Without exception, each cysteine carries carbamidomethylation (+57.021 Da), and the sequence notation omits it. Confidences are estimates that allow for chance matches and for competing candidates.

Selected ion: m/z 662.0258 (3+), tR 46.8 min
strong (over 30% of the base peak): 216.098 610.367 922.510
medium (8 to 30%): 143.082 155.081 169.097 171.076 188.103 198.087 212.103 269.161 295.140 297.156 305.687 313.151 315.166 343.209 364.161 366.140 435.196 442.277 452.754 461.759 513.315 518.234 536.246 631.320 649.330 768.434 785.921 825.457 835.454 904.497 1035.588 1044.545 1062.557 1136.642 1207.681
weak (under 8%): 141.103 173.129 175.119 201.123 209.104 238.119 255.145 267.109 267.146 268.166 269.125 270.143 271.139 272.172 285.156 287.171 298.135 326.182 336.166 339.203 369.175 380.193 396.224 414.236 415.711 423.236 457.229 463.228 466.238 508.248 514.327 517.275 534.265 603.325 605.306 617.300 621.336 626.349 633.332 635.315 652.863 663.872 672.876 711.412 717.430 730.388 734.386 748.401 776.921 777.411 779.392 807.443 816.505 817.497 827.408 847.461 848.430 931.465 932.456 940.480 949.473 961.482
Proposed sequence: NTVVPEHATLPGGTPAVAPR
Match confidence: high
PTMs: none; Elemental formula: C87H142N26O27; Share of listed intensity explained: 79%; Backbone bonds with an ion: 17 of 19; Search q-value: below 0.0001; Protein match: Protein QmcA (MXAN_3984, Q1D5A9); Position in protein: 338-357; Order taken from the database: N1-T2, P5-E6
Peak annotations: 141.103 is PA-CO internal | 155.081 is PG internal | 169.097 is PA internal | 173.129 is TV-CO internal | 175.119 is y_1 | 188.103 is a_2 | 198.087 is b_2-H2O | 201.123 is TV internal | 209.104 is HA internal | 212.103 is PGG internal | 216.098 is b_2 | 255.145 is y_2-NH3 | 267.109 is EH internal | 268.166 is LPG internal | 270.143 is TPA internal | 272.172 is y_2 | 287.171 is a_3 | 297.156 is b_3-H2O | 305.687 is y_6²⁺ | 313.151 is PGGT internal | 315.166 is b_3 | 326.182 is y_3-NH3 | 339.203 is PAVA internal | 343.209 is y_3 | 364.161 is PEH internal | 380.193 is b_7-H2O²⁺ | 396.224 is b_4-H2O | 414.236 is b_4 | 415.711 is b_8-H2O²⁺ | 423.236 is HATL internal | 435.196 is PEHA internal | 442.277 is y_4 | 452.754 is y_10-H2O²⁺ | 461.759 is y_10²⁺ | 463.228 is VPEH internal | 466.238 is b_9-H2O²⁺ | 513.315 is y_5 | 536.246 is PEHAT internal | 610.367 is y_6 | 649.330 is PEHATL internal | 663.872 is y_14-H2O²⁺ | 672.876 is y_14²⁺ | 711.412 is y_7 | 768.434 is y_8 | 776.921 is y_16-H2O²⁺ | 777.411 is y_16-NH3²⁺ | 785.921 is y_16²⁺ | 807.443 is y_9-H2O | 825.457 is y_9 | 835.454 is y_17²⁺ | 848.430 is b_8 | 904.497 is y_10-H2O | 922.510 is y_10 | 931.465 is b_9-H2O | 932.456 is b_9-NH3 | 949.473 is b_9 | 1035.588 is y_11 | 1044.545 is b_10-H2O | 1062.557 is b_10 | 1136.642 is y_12 | 1207.681 is y_13

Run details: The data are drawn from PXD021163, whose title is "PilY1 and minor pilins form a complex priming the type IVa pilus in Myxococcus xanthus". Taxon: Myxococcus xanthus DK 1622. Experimental condition: strain: DK1622 derivative. The proteins underwent trypsin digestion. The experiment used Q Exactive as its mass spectrometer.